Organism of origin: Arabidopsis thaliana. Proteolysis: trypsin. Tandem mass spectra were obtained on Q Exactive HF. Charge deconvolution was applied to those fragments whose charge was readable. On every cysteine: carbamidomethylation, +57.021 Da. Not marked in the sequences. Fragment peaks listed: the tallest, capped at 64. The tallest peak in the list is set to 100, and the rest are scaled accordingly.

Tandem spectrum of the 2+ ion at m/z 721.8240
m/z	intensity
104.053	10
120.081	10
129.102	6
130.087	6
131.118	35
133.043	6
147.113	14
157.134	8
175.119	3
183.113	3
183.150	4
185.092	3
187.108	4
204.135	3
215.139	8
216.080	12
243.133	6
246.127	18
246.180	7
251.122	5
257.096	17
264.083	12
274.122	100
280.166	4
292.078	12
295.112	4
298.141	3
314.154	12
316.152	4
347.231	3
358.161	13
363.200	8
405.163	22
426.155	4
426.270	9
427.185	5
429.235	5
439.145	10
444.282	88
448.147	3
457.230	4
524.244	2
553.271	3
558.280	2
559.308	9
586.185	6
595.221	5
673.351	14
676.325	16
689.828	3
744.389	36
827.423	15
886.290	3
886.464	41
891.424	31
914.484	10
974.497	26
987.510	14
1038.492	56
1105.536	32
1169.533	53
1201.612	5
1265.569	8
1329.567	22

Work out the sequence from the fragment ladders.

The neutral mass calculated from the precursor m/z 721.8240 and charge 2+ is 1441.633 Da.

y ladder from the C-terminus, baseline water + proton = 19.018:
y1 147.113: +128.095 = K
y2 246.180: +99.067 = V
y3 347.231: +101.051 = T
y4 444.282: +97.051 = P
y5 559.308: +115.026 = D
y6 673.351: +114.043 = N
y7 744.389: +71.038 = A
y8 891.424: +147.035 = M(+15.99)
y9 1038.492: +147.068 = F
y10 1169.533: +131.041 = M
y11 1329.567: +160.034 = C(+57.02)
What is left from the last y ion to MH+: 113.07 = L/I

b ions, from the N-terminus, starting at a proton (1.007):
b2 274.122: +273.115 = a gap, perhaps C(+57.02) + L/I, or S + W
b3 405.163: +131.041 = M

It matches ICMFM[+15.9949]ANDPTVK, which is 1441.640 Da by calculation. The ladders do not distinguish L from I.

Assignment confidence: very high
Labelled peaks:
- M immonium, 104.053
- F immonium, 120.081
- y1-H2O, 129.102
- y1-NH3, 130.087
- C(cam) immonium, 133.043
- y1, 147.113
- a2, 246.127
- y2, 246.180
- int(CM-CO), 264.083
- b2, 274.122
- int(CM), 292.078
- int(FM[+15.9949]), 295.112
- y3, 347.231
- b3, 405.163
- int(MFM[+15.9949]), 426.155
- y4-H2O, 426.270
- int(CMF), 439.145
- y4, 444.282
- int(M[+15.9949]AND), 448.147
- y5, 559.308
- int(CMFM[+15.9949]), 586.185
- y6, 673.351
- precursor-CH4SO 2+, 689.828
- y7, 744.389
- y8-CH4SO, 827.423
- y8, 891.424
- y9-CH4SO, 974.497
- y9, 1038.492
- y10-CH4SO, 1105.536
- y10, 1169.533
- y11-CH4SO, 1265.569
- y11, 1329.567